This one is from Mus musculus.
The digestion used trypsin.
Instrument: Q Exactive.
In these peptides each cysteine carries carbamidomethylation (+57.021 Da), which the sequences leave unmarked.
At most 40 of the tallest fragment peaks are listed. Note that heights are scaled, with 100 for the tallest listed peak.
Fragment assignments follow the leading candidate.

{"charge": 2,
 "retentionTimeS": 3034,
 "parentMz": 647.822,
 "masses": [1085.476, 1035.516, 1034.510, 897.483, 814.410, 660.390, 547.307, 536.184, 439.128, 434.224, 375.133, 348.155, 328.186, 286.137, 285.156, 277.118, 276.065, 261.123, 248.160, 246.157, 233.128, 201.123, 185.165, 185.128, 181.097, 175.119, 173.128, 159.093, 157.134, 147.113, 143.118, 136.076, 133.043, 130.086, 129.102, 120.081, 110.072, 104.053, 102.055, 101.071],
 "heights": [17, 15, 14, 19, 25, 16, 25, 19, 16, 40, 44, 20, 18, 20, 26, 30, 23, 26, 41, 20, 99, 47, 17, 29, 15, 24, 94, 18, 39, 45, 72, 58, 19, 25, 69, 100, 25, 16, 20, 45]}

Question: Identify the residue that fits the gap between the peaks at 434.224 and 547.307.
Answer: The gap is 113.083, which matches leucine or isoleucine (L/I), residue mass 113.084.

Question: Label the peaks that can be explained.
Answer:
- y1 +K, 147.113
- y2 +T, 248.160
- y4 +GE, 434.224
- y5 +I, 547.307
- y6 +L, 660.390
- y9 +CDV, 1034.510
- b2 +PY, 261.123
- b4 +CD, 536.184
- y1-H2O, 129.102
- y1-NH3, 130.086
- a2, 233.128
- int DVL, 328.186
- int CDV, 375.133
- int YCD, 439.128
- Imm-E, 102.055
- Imm-C(cam), 133.043
- Imm-Y, 136.076
- y9 iso1, 1035.516

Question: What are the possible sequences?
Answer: PYCDVLIGETK (confidence 99%)

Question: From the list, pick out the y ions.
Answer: y1, y2, y4, y5, y6 and y9.

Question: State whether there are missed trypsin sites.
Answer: Zero missed sites.

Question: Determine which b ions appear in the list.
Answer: b2 and b4.